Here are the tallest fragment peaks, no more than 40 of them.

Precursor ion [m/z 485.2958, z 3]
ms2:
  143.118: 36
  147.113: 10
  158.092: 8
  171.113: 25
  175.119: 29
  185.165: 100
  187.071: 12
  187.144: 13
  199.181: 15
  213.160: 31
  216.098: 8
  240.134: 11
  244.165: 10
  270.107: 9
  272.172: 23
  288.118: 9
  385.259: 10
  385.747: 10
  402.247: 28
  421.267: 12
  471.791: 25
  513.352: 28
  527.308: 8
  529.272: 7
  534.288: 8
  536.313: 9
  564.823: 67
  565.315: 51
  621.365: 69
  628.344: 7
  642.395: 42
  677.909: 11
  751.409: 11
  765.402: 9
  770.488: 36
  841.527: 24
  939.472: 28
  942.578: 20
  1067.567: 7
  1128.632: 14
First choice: VLLGETAKEKLPR
Reliability: confident, 99%
Modified residues: none; Calculated mass: 1452.8664 Da; Intensity explained: 75%; Backbone bonds with an ion: 12 of 12; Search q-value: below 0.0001; Protein's organism: Equus caballus; Measured neutral mass: 1452.866 Da
Matched peaks:
y1: 175.12
y2: 272.17
y3: 385.26
y4: 513.35
y5: 642.40
y6: 770.49
y6^2: 385.75
y7: 841.53
y7^2: 421.27
y8: 942.58
y8^2: 471.79
y9^2: 536.31
y10: 1128.63
y10^2: 564.82
y11^2: 621.37
y12^2: 677.91
b2: 213.16
y1-NH3: 158.09
y9-H2O^2: 527.31
a2: 185.17
internal LG-CO: 143.12
internal LG: 171.11
internal GE: 187.07
internal GET-H2O: 270.11
internal GET: 288.12

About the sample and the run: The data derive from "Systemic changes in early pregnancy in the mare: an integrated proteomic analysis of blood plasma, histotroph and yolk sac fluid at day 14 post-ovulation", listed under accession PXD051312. Material from Equus caballus was analysed. Protease: trypsin. Fragmentation used: HCD.